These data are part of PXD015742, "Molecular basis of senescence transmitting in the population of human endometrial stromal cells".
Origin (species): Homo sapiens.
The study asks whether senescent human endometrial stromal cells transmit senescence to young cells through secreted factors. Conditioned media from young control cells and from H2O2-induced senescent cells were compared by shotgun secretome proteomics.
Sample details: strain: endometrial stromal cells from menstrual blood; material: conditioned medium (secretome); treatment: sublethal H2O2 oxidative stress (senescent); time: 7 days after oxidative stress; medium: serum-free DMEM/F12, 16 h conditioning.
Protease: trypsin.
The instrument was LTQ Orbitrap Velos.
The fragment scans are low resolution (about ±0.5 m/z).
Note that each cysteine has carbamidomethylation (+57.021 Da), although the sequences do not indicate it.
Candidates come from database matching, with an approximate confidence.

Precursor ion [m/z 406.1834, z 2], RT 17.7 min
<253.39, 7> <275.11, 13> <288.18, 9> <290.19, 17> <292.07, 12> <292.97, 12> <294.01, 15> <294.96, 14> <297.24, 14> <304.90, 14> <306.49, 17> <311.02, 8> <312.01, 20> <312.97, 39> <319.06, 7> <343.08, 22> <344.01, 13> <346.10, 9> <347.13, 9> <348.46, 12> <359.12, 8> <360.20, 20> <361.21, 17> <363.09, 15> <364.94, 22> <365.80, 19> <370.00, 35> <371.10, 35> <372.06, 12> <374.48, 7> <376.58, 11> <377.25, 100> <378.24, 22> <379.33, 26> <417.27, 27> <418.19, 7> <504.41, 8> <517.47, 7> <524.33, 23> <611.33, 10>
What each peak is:
b3 288.18
y2 290.19
y3-H2O 359.12
y3-NH3 360.20
y3 377.25
y3 isotope 378.24
b4-H2O 417.27
b4-H2O isotope 418.19
y4 524.33
y5 611.33
Interpretation: EASFSDR
Conf.: 99%
Next best: none close
Calculated monoisotopic mass: 810.3508 Da
Intensity explained: 34%
Cleavages seen: 4 of 6
Protein: Matrix-remodeling-associated protein 5 (MXRA5, Q9NR99)
Position in protein: 2014-2020
Observed mass: 810.352 Da